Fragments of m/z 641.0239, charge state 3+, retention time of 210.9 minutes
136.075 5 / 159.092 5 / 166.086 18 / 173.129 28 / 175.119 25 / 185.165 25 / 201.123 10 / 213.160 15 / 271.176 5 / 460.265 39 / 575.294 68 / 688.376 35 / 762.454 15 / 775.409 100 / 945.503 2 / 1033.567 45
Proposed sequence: VLLLHGEVDGLSLDWVR [almost certain, 99%]
Modified residues: none | Molecular formula: C88H141N23O25 | Precursor error: +1.5 ppm | Bonds covered: 8 of 16 | Protein: Uncharacterized protein (GN299_32525, A0A7V8J0T5) | Position in protein: 16-32 | Observed mass: 1920.050 Da | Order not shown by the fragments: V1-L2, L3-E7, V8-G10, W15-V16
Assignments: 775.41 is y6, 575.29 is y4, 1033.57 is b10, 460.27 is y3, 688.38 is y5, 173.13 is internal-LS-CO, 175.12 is y1, 185.17 is a2, 213.16 is b2, 762.45 is b7, 201.12 is internal-LS, 159.09 is imm(W)

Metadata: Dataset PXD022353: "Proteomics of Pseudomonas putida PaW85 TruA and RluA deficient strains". The sample was sourced from Pseudomonas putida KT2440. Recorded for this sample: strain: PaW85 (KT2440 isogenic); material: whole cells; genotype: wild type; medium: M9 glucose + casamino acids; time: mid-log phase. Proteins were proteolysed with trypsin. Run on LTQ Orbitrap XL.